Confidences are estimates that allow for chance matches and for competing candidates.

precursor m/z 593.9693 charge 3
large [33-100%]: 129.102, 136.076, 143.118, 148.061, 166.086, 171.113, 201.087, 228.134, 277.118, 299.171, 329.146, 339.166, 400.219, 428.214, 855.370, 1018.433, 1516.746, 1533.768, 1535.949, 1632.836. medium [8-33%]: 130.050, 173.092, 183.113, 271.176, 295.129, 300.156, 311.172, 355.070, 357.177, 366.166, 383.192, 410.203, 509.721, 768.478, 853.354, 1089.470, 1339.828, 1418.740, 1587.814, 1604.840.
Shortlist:
- KETARWLKFEEDVE (tentative)
Annotated peaks:
m/z 148.061: y1
m/z 1418.740: b11
m/z 1533.768: b12
m/z 1632.836: b13
m/z 130.050: y1-H2O
m/z 1516.746: b12-NH3
m/z 1604.840: a13

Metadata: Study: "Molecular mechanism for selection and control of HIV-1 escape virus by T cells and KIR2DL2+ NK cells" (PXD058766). Species in the dataset: Homo sapiens and Human immunodeficiency virus 1. Enzyme field: none; sample not digested. The instrument in this experiment was Q Exactive HF.